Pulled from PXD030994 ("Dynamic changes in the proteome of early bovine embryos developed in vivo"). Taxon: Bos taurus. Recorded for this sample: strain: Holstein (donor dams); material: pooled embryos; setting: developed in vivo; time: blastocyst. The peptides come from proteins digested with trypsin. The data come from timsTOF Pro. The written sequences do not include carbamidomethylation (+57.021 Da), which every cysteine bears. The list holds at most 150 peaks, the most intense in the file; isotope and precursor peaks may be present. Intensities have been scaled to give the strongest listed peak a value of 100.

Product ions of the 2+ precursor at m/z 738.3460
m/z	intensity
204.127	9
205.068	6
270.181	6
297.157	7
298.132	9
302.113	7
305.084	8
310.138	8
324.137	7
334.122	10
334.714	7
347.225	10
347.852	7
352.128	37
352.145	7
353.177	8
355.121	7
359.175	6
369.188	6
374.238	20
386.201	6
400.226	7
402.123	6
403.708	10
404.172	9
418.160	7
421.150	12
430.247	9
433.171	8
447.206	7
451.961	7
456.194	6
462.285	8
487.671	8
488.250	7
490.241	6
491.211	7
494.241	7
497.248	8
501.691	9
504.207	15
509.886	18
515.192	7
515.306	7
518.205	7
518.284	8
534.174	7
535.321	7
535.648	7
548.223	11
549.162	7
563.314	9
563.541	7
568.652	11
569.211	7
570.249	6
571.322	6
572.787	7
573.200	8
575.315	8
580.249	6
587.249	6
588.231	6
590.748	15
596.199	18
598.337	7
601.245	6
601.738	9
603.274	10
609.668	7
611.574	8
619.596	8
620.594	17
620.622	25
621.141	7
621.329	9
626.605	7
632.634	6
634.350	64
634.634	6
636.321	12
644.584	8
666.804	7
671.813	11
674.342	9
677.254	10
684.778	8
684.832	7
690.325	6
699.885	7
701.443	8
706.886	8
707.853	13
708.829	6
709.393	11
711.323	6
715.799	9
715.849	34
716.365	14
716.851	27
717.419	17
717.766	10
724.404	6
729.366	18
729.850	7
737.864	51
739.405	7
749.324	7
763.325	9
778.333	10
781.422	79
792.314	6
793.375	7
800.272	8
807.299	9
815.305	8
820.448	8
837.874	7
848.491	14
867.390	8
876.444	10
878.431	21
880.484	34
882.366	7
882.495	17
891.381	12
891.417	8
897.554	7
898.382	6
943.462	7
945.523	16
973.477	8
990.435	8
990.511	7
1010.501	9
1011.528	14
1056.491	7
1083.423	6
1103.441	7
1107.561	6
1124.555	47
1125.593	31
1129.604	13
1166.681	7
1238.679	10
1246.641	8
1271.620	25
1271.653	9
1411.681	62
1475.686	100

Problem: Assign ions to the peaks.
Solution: y3 +NLK (374.238); y5 +M(ox)I (634.350); y6 +F (781.422); y7 +V (880.484); y9 +DE (1124.555); y10 +F (1271.620); y10²⁺ (636.321); b3 +M(ox)GF (352.128); b5 +DE (596.199); y6-CH4SO (717.419); b3-H2O (334.122); b6-H2O (677.254); b7-CH4SO (778.333); a3 (324.137); parent (1475.686); internal M(ox)INL (488.250); internal FDEV (491.211)

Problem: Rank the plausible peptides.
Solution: M(ox)GFDEVFM(ox)INLK, probability 99%

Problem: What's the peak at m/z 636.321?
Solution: At m/z 636.321 the ion is y10²⁺, which denotes the last 10 residues (FDEVFMINLK), charge 2+.

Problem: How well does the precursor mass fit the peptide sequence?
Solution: The m/z should be 738.3491 in theory, so the error is -4.2 ppm.

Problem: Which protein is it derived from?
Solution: Procollagen galactosyltransferase 1 (COLGALT1, A5PK45), residues 339 to 350.